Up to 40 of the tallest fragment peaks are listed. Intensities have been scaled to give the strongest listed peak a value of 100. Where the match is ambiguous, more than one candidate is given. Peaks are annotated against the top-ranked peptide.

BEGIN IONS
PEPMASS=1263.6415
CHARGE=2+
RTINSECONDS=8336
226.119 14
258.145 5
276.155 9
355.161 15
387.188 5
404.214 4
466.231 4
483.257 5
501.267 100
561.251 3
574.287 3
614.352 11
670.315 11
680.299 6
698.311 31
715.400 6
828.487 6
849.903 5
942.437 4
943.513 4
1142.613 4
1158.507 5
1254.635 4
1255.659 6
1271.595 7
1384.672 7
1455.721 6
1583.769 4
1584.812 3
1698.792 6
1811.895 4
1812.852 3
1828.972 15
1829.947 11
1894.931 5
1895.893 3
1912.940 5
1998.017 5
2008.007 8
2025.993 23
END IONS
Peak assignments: 276.155 -> y2 | 404.214 -> y3 | 501.267 -> y4 | 614.352 -> y5 | 715.400 -> y6 | 828.487 -> y7 | 943.513 -> y8 | 1142.613 -> y10 | 1828.972 -> y16 | 561.251 -> b5 | 698.311 -> b6 | 942.437 -> b8 | 1158.507 -> b10 | 1271.595 -> b11 | 1384.672 -> b12 | 1455.721 -> b13 | 1583.769 -> b14 | 1698.792 -> b15 | 849.903 -> b15^2 | 1811.895 -> b16 | 1912.940 -> b17 | 2025.993 -> b18 | 258.145 -> y2-H2O | 387.188 -> y3-NH3 | 483.257 -> y4-H2O | 680.299 -> b6-H2O | 1894.931 -> b17-H2O | 1895.893 -> b17-NH3 | 2008.007 -> b18-H2O | 670.315 -> a6 | 1998.017 -> a18 | 1254.635 -> prec-H2O^2 | 226.119 -> PQ internal | 355.161 -> PQE internal | 574.287 -> PFSEI internal
Best match: KTDSEHPFSEILAQDLTLPQEK [99%]
Modifications: none; Formula: C111H176N28O39; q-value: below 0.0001; Residues whose order the peaks leave open: K1-E5, P7-F8, S9-E10, E21-K22

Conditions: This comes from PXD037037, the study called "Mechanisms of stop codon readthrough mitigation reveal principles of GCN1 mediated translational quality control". The study covers Caenorhabditis elegans and Homo sapiens. The sample was digested using trypsin. Setup: Q Exactive HF, HCD.